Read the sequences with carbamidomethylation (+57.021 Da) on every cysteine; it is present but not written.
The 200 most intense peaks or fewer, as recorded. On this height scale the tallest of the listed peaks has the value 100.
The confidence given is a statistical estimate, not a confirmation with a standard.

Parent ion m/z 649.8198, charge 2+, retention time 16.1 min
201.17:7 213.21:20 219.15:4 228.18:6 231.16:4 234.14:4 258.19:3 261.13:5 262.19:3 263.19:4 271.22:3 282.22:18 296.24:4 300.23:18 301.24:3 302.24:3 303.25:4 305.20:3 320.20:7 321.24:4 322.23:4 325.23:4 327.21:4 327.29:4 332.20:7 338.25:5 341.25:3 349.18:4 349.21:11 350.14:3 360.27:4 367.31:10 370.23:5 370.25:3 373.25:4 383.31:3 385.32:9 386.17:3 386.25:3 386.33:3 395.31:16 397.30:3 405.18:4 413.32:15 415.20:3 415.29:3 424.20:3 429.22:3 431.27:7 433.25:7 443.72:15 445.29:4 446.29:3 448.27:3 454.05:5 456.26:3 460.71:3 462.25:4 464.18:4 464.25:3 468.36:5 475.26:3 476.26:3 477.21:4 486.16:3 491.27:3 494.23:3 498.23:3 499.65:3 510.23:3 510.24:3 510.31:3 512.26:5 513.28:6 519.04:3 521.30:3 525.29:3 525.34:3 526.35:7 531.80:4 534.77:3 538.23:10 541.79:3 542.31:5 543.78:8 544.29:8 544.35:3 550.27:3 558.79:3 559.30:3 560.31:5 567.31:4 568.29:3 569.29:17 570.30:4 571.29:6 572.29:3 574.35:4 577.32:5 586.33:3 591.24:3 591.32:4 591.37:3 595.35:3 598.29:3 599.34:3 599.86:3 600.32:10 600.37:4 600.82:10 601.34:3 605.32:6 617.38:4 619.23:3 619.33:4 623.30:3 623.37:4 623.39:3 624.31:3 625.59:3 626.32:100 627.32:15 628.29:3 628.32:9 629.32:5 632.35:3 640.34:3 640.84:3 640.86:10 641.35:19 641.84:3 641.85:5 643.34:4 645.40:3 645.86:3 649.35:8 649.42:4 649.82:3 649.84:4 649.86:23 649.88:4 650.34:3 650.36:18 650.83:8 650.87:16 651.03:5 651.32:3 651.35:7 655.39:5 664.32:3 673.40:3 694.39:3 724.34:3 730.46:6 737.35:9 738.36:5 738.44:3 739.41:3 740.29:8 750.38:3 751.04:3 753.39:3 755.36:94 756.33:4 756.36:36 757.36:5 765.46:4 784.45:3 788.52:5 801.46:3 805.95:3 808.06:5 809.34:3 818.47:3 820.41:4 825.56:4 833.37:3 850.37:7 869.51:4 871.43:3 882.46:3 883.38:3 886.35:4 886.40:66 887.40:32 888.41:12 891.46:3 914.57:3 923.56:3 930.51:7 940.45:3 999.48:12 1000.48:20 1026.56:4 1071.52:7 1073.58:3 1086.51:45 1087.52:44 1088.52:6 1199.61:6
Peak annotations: 626.32: y6, 755.36: y7, 886.40: y8, 1086.51: y10, 887.40: y8 iso1, 213.21: b2, 300.23: b3, 282.22: b3-18, 569.29: y5, 395.31: b4-18, 413.32: b4, 443.72: y8^2+, 627.32: y6 iso1, 999.48: y9, 349.21: y3, 600.32: y11^2+, 640.86: prec-18^2+, 385.32: a4, 737.35: y7-18, 544.29: b5, 543.78: y10^2+, 526.35: b5-18, 730.46: b7, 1199.61: y11, 512.26: y4, 655.39: b6-18, 570.30: y5 iso1, 756.33: y7 iso1, 350.14: y3 iso1, 673.40: b6
Candidate: VLSLMEGGYSDK (very strong, 99%)
Theoretical neutral mass: 1297.6224 Da | Error: +2.0 ppm | Share of listed intensity explained: 41% | Source protein: Histone deacetylase HOS3 (HOS3, Q02959) | Species: Saccharomyces cerevisiae

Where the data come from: The analysed material came from Saccharomyces cerevisiae. The sample: strain: BY4741; material: isolated vacuoles; genotype: vps35 deletion; time: stationary phase. For digestion, trypsin was used. Expect fragment mass errors of up to 0.5 m/z.